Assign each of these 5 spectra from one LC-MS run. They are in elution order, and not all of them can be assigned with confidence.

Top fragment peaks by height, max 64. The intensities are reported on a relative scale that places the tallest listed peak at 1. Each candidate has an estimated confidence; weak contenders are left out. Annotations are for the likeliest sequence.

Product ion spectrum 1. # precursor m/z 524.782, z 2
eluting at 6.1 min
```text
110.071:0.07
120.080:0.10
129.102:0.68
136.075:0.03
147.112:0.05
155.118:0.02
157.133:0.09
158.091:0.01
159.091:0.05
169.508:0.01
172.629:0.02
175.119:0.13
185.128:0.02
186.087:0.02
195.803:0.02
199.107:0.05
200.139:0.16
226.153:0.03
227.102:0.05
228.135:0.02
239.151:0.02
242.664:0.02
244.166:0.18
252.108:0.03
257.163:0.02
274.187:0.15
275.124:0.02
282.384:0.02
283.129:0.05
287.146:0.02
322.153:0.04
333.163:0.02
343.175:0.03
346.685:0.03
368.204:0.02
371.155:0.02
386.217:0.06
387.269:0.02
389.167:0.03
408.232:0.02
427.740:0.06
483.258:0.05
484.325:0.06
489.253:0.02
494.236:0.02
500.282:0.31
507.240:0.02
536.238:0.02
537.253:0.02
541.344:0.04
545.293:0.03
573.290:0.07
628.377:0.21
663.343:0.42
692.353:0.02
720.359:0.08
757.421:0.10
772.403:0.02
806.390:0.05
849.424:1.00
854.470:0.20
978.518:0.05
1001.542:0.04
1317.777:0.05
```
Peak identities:
- y1+, 175.119
- y2+, 274.187
- y4+, 500.282
- y5+, 663.343
- y6+, 849.424
- b2+, 200.139
- b3+, 386.217
- y1-NH3+, 158.091
- y2-NH3+, 257.163
- y4-NH3+, 483.258
- b3-H2O+, 368.204
- int PE-CO, 199.107
- int PE, 227.102
- Y immonium, 136.075
- W immonium, 159.091
Top hit: AKWYPEVR, 0.85; alternatively other, 0.15
Calculated monoisotopic mass: 1047.5502 Da; Precursor neutral mass: 1047.549 Da
Further peaks fit a co-eluting peptide: ALNHHFPESGPIVR, 3+, precursor 525.28. Ions: b2+ 185.128, y3+ 387.269, y4+ 484.325, y5+ 541.344, b5+ 573.290, y6+ 628.377, b6+ 720.359, y7+ 757.421, y8+ 854.470, y9+ 1001.542

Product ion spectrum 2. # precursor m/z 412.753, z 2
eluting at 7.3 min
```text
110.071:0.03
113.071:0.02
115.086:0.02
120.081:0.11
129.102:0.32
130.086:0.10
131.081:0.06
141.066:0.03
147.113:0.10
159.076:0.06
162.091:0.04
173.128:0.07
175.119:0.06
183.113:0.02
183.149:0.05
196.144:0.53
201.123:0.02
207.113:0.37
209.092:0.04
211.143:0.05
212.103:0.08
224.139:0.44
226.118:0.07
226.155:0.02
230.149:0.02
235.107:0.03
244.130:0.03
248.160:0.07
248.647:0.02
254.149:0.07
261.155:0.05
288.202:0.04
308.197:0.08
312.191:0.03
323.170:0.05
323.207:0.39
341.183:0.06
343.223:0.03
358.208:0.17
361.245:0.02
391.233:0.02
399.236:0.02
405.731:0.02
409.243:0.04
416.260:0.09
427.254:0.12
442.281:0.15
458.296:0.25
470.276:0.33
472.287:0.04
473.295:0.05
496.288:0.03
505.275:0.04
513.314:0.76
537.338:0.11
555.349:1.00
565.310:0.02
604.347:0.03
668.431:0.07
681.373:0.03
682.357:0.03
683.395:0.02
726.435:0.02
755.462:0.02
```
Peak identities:
- y1+, 175.119
- y2+, 288.202
- y3+, 416.260
- y4+, 513.314
- b2+, 211.143
- b3+, 312.191
- b4+, 409.243
- y3-NH3+, 399.236
- y4-NH3+, 496.288
- y4-NH3++, 248.647
- b4-H2O+, 391.233
- a2+, 183.149
Top hit: LPTPQLR, 0.45; alternatively other, 0.55
Precursor neutral mass: 823.491 Da

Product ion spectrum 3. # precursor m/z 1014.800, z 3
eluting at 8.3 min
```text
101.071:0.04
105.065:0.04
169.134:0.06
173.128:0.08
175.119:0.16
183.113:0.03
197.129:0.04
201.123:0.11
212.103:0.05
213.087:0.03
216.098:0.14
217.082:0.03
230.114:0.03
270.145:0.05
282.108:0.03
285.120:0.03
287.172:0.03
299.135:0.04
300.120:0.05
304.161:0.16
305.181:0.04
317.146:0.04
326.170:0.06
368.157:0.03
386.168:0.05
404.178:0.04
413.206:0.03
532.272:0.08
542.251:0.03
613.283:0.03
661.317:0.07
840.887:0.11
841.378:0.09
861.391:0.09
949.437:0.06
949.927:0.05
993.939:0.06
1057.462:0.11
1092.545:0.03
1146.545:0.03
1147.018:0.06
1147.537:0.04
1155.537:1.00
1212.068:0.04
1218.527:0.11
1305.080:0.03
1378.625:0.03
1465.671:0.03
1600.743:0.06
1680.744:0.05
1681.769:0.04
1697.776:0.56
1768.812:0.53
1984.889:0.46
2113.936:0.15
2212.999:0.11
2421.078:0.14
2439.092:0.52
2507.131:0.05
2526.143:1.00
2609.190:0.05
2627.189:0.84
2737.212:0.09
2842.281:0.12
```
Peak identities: no assignments
Top hit: no confident match
Precursor neutral mass: 3041.378 Da

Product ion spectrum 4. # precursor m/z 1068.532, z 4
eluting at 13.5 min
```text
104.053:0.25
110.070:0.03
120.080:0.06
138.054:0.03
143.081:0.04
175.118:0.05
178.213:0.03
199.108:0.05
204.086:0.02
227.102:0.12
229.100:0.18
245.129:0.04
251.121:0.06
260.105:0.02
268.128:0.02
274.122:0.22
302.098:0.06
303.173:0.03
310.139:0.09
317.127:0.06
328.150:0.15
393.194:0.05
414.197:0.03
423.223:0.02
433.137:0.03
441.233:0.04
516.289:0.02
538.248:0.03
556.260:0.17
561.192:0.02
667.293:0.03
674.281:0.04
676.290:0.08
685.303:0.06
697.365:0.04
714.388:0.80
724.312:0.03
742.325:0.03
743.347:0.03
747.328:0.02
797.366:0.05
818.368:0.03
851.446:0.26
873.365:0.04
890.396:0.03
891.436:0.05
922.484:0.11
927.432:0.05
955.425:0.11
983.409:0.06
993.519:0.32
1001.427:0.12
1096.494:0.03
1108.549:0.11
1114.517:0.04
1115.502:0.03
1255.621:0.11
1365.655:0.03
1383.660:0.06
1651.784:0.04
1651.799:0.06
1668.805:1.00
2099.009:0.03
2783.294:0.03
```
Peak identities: no assignments
Top hit: no peptide assigned
Precursor neutral mass: 4270.099 Da

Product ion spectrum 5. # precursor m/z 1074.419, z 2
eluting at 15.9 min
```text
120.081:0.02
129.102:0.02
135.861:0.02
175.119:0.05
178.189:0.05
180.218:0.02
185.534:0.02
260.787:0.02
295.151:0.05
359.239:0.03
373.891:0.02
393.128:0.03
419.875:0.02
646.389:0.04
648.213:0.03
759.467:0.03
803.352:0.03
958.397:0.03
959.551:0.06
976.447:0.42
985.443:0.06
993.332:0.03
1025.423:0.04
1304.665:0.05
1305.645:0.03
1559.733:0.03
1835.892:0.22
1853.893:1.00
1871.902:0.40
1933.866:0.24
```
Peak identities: no assignments
Top hit: no peptide assigned
Precursor neutral mass: 2146.823 Da

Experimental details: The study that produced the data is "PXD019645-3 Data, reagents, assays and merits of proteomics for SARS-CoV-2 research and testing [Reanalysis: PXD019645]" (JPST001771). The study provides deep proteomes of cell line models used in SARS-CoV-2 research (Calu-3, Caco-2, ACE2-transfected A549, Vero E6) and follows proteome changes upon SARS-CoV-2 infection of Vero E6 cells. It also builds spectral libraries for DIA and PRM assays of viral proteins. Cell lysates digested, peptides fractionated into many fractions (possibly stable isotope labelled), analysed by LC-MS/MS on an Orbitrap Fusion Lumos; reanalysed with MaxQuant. Experimental condition: material: cells. Protease used: trypsin. MS used: Orbitrap Fusion Lumos.